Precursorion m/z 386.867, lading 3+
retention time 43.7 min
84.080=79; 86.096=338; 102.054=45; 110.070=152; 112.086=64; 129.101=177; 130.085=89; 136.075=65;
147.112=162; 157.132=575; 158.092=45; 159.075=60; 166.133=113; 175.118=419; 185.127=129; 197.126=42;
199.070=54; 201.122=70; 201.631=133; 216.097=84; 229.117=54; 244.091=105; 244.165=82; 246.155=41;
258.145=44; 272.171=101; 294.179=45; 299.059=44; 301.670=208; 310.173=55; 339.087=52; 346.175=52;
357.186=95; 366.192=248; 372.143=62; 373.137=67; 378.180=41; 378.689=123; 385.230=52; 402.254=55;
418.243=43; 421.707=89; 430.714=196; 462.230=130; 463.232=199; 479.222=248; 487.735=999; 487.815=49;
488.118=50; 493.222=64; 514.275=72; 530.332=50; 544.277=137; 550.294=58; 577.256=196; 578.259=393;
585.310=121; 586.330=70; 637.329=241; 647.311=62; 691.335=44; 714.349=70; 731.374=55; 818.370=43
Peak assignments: 86.096 [immonium L/I], 102.054 [immonium E], 112.086 [immonium R-NH3], 157.132 [a2], 158.092 [y1-NH3], 175.118 [y1], 185.127 [b2], 201.631 [y3^2], 216.097 [int(NE-CO)], 244.091 [int(NE)], 301.670 [y5^2], 357.186 [y6-H2O^2], 366.192 [y6^2], 385.230 [y3-NH3], 402.254 [y3], 421.707 [y7-H2O^2], 430.714 [y7^2], 479.222 [y8-NH3^2], 487.735 [y8^2], 514.275 [y4-NH3], 544.277 [y9^2], 585.310 [y5-NH3], 714.349 [y6-NH3], 731.374 [y6]
Possible peptides:
- ALNEEAEARR: 99%
PTMs: none
Formula: C46H79N17O18
Monoisotopic mass: 1157.5789 Da
Explained intensity: 56%
Bond coverage: 7 of 9
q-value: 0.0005
Neutral mass: 1157.579 Da
Order taken from the database: A6-E7, A8-R9

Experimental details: Sample details: organism: Saccharomyces cerevisiae. The protease used was trypsin. Fragmentation | HCD.